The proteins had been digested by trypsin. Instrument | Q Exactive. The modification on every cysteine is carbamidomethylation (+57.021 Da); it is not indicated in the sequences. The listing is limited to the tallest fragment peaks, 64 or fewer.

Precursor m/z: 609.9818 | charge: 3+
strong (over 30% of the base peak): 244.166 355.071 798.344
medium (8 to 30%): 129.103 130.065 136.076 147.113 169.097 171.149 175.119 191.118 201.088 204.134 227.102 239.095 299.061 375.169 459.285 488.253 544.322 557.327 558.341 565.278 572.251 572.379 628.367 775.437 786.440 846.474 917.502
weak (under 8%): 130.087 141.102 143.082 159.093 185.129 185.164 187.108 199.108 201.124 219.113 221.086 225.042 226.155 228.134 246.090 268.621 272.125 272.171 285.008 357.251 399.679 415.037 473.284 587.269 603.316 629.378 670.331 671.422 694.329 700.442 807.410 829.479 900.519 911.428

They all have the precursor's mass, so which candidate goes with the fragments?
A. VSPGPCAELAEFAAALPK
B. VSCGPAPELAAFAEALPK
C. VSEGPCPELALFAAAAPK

It is B, VSCGPAPELAAFAEALPK.

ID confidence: secure
Peak labels:
129.103: y1-H2O+
130.087: y1-NH3+
147.113: y1+
169.097: b2-H2O+
187.108: b2+
226.155: y2-H2O+
244.166: y2+
272.125: internal-AEA
357.251: y3+
557.327: y5+
572.251: b6+
628.367: y6+
775.437: y7+
798.344: b8+
846.474: y8+
911.428: b9+
917.502: y9+
Further peaks fit a co-eluting peptide: M(+15.99)NLIAQLEAEQIAALGK, 3+, precursor 610.33. Ions: y2+ 204.134, b3+ 375.169, b4+ 488.253, y6+ 572.379, y8+ 829.479, y9+ 900.519